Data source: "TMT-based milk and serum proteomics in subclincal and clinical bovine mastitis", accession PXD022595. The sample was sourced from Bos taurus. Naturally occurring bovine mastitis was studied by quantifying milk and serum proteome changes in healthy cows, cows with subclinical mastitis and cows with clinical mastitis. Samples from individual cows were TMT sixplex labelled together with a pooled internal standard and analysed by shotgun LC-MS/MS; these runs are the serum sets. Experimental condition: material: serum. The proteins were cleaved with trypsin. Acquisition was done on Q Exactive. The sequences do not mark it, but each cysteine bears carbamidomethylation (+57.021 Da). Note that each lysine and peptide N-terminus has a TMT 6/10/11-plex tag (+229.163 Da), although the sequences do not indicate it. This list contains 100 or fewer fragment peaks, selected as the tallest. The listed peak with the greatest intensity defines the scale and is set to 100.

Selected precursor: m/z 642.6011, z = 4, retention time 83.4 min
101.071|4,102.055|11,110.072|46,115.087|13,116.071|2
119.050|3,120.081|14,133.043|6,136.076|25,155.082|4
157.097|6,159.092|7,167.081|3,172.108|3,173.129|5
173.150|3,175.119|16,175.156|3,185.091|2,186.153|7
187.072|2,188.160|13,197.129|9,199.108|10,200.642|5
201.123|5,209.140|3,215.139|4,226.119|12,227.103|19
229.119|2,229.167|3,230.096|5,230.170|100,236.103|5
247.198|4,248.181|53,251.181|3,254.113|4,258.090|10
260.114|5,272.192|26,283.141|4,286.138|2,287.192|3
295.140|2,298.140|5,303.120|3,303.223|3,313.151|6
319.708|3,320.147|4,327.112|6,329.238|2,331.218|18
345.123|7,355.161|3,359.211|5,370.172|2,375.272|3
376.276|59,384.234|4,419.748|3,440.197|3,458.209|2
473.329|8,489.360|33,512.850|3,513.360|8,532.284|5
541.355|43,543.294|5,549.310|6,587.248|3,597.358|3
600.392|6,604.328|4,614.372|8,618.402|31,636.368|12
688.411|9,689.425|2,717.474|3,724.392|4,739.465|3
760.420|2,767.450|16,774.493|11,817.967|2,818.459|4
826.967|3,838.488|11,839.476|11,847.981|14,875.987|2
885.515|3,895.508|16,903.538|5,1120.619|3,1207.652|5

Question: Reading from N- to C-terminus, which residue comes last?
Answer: Lysine, i.e. K.

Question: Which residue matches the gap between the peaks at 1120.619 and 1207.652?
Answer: The gap is 87.033, which matches serine (S), residue mass 87.032.

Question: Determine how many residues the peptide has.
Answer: Residue count: 20.

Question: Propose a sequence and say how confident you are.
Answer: TPLPEAGPQSPCSLEGVEIK (near certain, 99%)

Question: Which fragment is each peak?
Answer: 376.276 [y1]; 489.360 [y2]; 618.402 [y3]; 717.474 [y4]; 774.493 [y5]; 903.538 [y6]; 724.392 [y11++]; 331.218 [b1]; 541.355 [b3]; 767.450 [b5]; 838.488 [b6]; 895.508 [b7]; 1120.619 [b9]; 1207.652 [b10]; 600.392 [y3-H2O]; 303.223 [a1]; 513.360 [a3]; 226.119 [internal AGP]; 283.141 [internal GPQ]; 286.138 [internal EGV]; 295.140 [internal PQS-H2O]; 298.140 [internal PEA]; 313.151 [internal PQS]; 327.112 [internal SPC-H2O]; 345.123 [internal SPC]; 355.161 [internal PEAG]; 370.172 [internal GPQS]; 458.209 [internal PCSL]; 587.248 [internal PCSLE]; 101.071 [imm. Q]; 102.055 [imm. E]; 133.043 [imm. C(cam)]; 230.170 [tag ion]

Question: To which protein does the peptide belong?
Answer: Complement factor B (CFB, P81187), residues 26 to 45.

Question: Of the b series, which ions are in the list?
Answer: b1, b3, b5, b6, b7, b9 and b10.